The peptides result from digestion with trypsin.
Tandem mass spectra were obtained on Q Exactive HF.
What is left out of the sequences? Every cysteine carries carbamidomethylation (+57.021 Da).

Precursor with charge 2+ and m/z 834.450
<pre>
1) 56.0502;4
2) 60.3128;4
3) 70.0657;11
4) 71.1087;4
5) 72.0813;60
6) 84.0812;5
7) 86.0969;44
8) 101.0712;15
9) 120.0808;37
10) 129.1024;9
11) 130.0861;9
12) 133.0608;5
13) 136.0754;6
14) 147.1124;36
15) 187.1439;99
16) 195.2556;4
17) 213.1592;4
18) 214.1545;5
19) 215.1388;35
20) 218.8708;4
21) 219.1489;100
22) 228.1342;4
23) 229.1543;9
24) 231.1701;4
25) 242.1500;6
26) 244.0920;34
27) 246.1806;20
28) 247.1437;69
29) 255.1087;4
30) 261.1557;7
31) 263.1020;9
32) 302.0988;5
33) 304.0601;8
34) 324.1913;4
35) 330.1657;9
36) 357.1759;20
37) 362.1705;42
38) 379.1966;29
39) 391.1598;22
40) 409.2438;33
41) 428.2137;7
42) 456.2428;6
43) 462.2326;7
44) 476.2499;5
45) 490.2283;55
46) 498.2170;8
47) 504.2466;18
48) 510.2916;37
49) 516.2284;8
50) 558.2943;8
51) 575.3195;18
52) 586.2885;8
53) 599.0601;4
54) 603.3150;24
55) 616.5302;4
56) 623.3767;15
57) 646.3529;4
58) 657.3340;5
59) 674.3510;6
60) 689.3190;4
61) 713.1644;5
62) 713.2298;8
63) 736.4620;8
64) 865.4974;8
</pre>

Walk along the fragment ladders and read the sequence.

Precursor: m/z 834.450; charge: 2+; neutral mass: 1666.885 Da.

y fragments, read from the C-terminus, starting with one water and one proton (19.018):
y1 147.1124: +128.0946 = K
y2 246.1806: +99.0682 = V
y3 409.2438: +163.0632 = Y
y4 510.2916: +101.0478 = T
y5 623.3767: +113.0851 = L/I
y6 736.4620: +113.0853 = L/I
y7 865.4974: +129.0354 = E
Difference between MH+ and the last y ion: 802.40 = unidentified residues

b series (read from the N-terminus; start 1.007, a proton):
b2 247.1437: +246.1364 = possibly F + V
b3 362.1705: +115.0268 = D
b4 490.2283: +128.0578 = Q
b5 603.3150: +113.0867 = L/I
b6 674.3510: +71.0360 = A

Joining the ladders at b 674.3510 and y 865.4974: 129.05 = E

These singly charged ions give only part of the sequence: <246.1364>DQLAEELLTYVK. L stands for leucine or isoleucine, which have the same mass.

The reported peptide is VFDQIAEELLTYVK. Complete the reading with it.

VF weighs 246.137, for the gap of 246.1364.
Its calculated mass is 1666.882 Da, and the precursor gives 1666.885.

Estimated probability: 0.99
Assignments: 72.0813 V immonium; 84.0812 K-NH3 immonium; 86.0969 L/I immonium; 101.0712 Q immonium; 120.0808 F immonium; 129.1024 y1-H2O; 130.0861 y1-NH3; 136.0754 Y immonium; 147.1124 y1; 187.1439 internal LT-CO; 214.1545 internal QI-CO; 215.1388 internal LT; 219.1489 a2; 229.1543 y2-NH3; 242.1500 internal QI; 244.0920 internal DQ; 246.1806 y2; 247.1437 b2; 263.1020 internal FD; 357.1759 internal DQI; 362.1705 b3; 391.1598 internal FDQ; 409.2438 y3; 428.2137 internal DQIA; 462.2326 a4; 490.2283 b4; 504.2466 internal FDQI; 510.2916 y4; 575.3195 a5; 586.2885 b5-NH3; 603.3150 b5; 623.3767 y5; 646.3529 a6; 674.3510 b6; 736.4620 y6; 865.4974 y7